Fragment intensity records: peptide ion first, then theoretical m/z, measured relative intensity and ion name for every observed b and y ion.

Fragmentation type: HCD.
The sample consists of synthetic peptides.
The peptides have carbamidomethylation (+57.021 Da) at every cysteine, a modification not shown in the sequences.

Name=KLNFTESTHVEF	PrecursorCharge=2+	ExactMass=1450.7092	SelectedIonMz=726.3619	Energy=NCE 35
[166.086,29] [y1+]
[242.186,27] [b2+]
[295.129,7] [y2+]
[356.229,12] [b3+]
[394.197,2] [y3+]
[503.298,10] [b4+]
[529.767,98] [b9++]
[531.256,39] [y4+]
[579.301,17] [b10++]
[604.345,7] [b5+]
[632.304,7] [y5+]
[643.822,24] [b11++]
[719.336,10] [y6+]
[733.388,17] [b6+]
[820.420,12] [b7+]
[848.378,7] [y7+]
[921.468,100] [b8+]
[949.426,15] [y8+]
[1058.526,29] [b9+]
[1096.495,7] [y9+]
[1157.595,5] [b10+]
[1210.537,15] [y10+]
[1323.622,5] [y11+]

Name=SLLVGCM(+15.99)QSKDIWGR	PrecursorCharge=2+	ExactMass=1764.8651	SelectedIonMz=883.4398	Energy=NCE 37
[175.119,19] [y1+]
[201.123,100] [b2+]
[232.140,20] [y2+]
[314.207,54] [b3+]
[413.276,3] [b4+]
[418.220,28] [y3+]
[531.304,51] [y4+]
[568.779,2] [y9++]
[646.331,24] [y5+]
[648.795,5] [y10++]
[677.306,14] [y11++]
[726.840,7] [y12++]
[774.426,13] [y6+]
[783.382,6] [y13++]
[861.458,32] [y7+]
[989.516,20] [y8+]
[1136.552,4] [y9+]
[1296.582,2] [y10+]
[1353.604,14] [y11+]

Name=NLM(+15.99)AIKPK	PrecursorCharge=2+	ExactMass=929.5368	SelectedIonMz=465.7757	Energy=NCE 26
[147.113,4] [y1+]
[228.134,37] [b2+]
[244.166,40] [y2+]
[352.212,19] [y6++]
[372.261,27] [y3+]
[375.170,19] [b3+]
[408.754,36] [y7++]
[446.207,23] [b4+]
[485.345,15] [y4+]
[556.382,58] [y5+]
[559.291,12] [b5+]
[703.417,100] [y6+]
[784.439,2] [b7+]
[816.501,3] [y7+]

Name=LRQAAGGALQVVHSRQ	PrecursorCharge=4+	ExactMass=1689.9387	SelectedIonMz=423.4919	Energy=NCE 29
[147.076,3] [y1+]
[199.629,13] [b3++]
[235.148,18] [b4++]
[264.138,11] [y4++]
[270.192,13] [b2+]
[270.666,3] [b5++]
[299.177,13] [b6++]
[303.178,5] [y2+]
[313.672,6] [y5++]
[322.854,8] [y8+++]
[327.688,2] [b7++]
[346.533,3] [y9+++]
[363.206,15] [y6++]
[390.210,31] [y3+]
[398.251,60] [b3+]
[427.236,39] [y7++]
[469.288,100] [b4+]
[483.778,59] [y8++]
[519.296,18] [y9++]
[526.625,2] [y15+++]
[527.268,66] [y4+]
[540.325,31] [b5+]
[547.807,23] [y10++]
[576.318,77] [y11++]
[597.347,18] [b6+]
[611.836,8] [y12++]
[626.337,68] [y5+]
[654.368,18] [b7+]
[725.405,62] [y6+]
[853.464,32] [y7+]
[966.548,5] [y8+]

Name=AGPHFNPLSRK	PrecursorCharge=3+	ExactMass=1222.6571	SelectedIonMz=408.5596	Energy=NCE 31
[129.066,8] [b2+]
[147.113,2] [y1+]
[300.695,33] [y5++]
[303.214,4] [y2+]
[312.648,3] [b6++]
[361.174,6] [b7++]
[363.178,6] [b4+]
[390.246,100] [y3+]
[431.251,2] [y7++]
[499.780,15] [y8++]
[503.330,33] [y4+]
[510.246,11] [b5+]
[548.307,8] [y9++]
[576.817,11] [y10++]
[600.383,36] [y5+]
[624.289,69] [b6+]
[714.426,11] [y6+]
[861.494,12] [y7+]
[998.553,2] [y8+]

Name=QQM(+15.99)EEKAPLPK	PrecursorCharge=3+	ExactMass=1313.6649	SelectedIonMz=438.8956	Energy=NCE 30
[147.113,14] [y1+]
[227.655,23] [y4++]
[244.166,100] [y2+]
[257.124,3] [b2+]
[263.173,3] [y5++]
[327.221,7] [y6++]
[357.250,7] [y3+]
[391.742,5] [y7++]
[431.192,1] [b7++]
[454.302,43] [y4+]
[456.263,4] [y8++]
[479.719,2] [b8++]
[525.340,20] [y5+]
[529.781,18] [y9++]
[536.261,1] [b9++]
[584.787,4] [b10++]
[593.810,2] [y10++]
[653.434,6] [y6+]
[662.245,2] [b5+]
[782.477,2] [y7+]

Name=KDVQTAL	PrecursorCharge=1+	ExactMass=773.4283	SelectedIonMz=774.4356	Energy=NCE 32
[244.129,44] [b2+]
[343.198,67] [b3+]
[432.245,19] [y4+]
[471.256,43] [b4+]
[572.304,57] [b5+]
[643.341,100] [b6+]

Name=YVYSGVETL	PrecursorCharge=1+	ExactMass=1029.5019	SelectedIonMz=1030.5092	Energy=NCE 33
[132.102,14] [y1+]
[233.150,19] [y2+]
[263.139,100] [b2+]
[426.202,18] [b3+]
[513.234,7] [b4+]
[570.256,26] [b5+]
[605.314,3] [y6+]
[669.324,8] [b6+]
[768.377,2] [y7+]
[798.367,2] [b7+]

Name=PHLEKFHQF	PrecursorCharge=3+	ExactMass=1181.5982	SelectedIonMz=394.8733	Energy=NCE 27
[166.086,52] [y1+]
[235.119,100] [b2+]
[239.126,4] [b4++]
[294.145,13] [y2+]
[303.174,4] [b5++]
[348.203,10] [b3+]
[445.238,32] [b7++]
[474.751,26] [y7++]
[477.246,14] [b4+]
[509.267,10] [b8++]
[543.280,72] [y8++]
[578.272,13] [y4+]
[706.367,10] [y5+]
[835.410,14] [y6+]
[948.494,13] [y7+]

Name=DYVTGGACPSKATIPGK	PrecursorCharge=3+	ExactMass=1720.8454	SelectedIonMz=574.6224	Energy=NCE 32
[147.113,8] [y1+]
[204.134,8] [y2+]
[279.098,66] [b2+]
[301.187,100] [y3+]
[378.166,8] [b3+]
[414.271,5] [y4+]
[449.771,3] [y9++]
[479.214,4] [b4+]
[515.319,2] [y5+]
[529.787,8] [y10++]
[565.305,3] [y11++]
[586.356,3] [y6+]
[593.816,9] [y12++]
[622.327,34] [y13++]
[672.851,61] [y14++]
[722.385,21] [y15++]
[898.536,26] [y9+]
[1058.566,4] [y10+]